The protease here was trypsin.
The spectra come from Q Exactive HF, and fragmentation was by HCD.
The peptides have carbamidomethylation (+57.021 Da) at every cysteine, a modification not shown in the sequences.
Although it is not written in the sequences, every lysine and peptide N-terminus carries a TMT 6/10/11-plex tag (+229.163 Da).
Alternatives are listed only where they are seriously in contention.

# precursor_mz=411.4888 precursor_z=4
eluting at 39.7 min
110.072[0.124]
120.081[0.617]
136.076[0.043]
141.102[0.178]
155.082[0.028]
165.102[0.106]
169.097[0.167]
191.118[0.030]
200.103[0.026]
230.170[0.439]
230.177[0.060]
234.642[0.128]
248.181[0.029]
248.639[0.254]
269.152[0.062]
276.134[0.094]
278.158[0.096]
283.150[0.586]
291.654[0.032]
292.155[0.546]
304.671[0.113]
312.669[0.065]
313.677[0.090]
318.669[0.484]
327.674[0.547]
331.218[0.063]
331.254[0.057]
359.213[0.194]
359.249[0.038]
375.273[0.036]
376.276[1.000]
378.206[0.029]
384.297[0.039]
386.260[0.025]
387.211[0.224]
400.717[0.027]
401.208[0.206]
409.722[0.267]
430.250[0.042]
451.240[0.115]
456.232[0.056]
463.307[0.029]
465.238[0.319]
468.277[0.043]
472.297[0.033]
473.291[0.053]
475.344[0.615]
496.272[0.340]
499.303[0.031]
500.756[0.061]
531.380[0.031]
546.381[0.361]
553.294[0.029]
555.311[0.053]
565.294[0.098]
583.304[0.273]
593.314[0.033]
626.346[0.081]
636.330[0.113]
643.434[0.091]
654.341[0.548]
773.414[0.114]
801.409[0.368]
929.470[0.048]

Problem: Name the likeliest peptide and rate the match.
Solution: {"EHSAFQAPAVK": "99%"}

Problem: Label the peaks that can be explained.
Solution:
  376.276 y1
  120.081 immonium F
  475.344 y2
  283.150 b3-18^2+
  654.341 b4
  327.674 b4^2+
  292.155 b3^2+
  318.669 b4-18^2+
  230.170 intact tag
  801.409 b5
  546.381 y3
  496.272 b2
  465.238 b6^2+
  583.304 b3
  248.639 b2^2+
  401.208 b5^2+
  359.213 b1
  141.102 int. AP-28
  169.097 int. AP
  110.072 immonium H
  773.414 a5
  636.330 b4-18
  565.294 b3-18
  276.134 int. FQ
  643.434 y4
  626.346 a4
  331.218 a1
  500.756 b7^2+
  456.232 b6-18^2+
  555.311 a3
  929.470 b6
  468.277 a2
  359.249 y1-17
  200.103 int. QA

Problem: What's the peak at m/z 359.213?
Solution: You are looking at b1 at m/z 359.213, which corresponds to the first residue (E), charge 1+.

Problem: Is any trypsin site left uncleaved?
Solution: Zero missed sites.